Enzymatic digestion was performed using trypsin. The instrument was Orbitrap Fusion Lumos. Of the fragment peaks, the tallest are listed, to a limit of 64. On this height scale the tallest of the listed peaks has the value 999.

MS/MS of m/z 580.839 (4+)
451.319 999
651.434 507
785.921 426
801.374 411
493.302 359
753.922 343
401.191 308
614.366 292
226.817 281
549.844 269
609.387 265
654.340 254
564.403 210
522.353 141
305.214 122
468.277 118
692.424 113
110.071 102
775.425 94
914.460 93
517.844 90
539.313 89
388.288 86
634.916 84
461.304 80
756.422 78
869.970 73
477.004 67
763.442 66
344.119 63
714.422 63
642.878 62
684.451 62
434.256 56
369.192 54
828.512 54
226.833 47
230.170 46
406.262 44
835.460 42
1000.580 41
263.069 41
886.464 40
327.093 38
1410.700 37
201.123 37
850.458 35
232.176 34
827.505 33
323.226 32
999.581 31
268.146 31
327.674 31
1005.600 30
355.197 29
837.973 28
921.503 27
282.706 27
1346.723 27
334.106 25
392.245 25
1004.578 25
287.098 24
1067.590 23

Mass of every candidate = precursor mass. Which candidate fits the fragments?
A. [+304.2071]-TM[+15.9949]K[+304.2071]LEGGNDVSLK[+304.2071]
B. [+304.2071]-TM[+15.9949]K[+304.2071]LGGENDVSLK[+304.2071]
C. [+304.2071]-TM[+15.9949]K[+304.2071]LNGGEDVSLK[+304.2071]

Chosen: A ([+304.2071]-TM[+15.9949]K[+304.2071]LEGGNDVSLK[+304.2071]). Count of matched b and y ions: 11 for A, 9 for B and 9 for C.

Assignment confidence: firm
Annotated peaks: 451.319 y1, 651.434 y3, 785.921 b9²⁺, 493.302 b3²⁺, 614.366 b5²⁺, 549.844 b4²⁺, 564.403 y2, 305.214 cleaved tag, 869.970 b11-H2O²⁺, 344.119 int GGND, 642.878 b6²⁺, 406.262 b1, 835.460 b10²⁺, 201.123 int SL, 282.706 y2²⁺, 287.098 int GND
Likely also present: [+304.2071]-YADM[+15.9949]LAM[+15.9949]SAK[+304.2071] (3+, m/z 580.98): 522.353 y2, 539.313 b2, 609.387 y3, 654.340 b3, 756.422 y4, 801.374 b4, 914.460 b5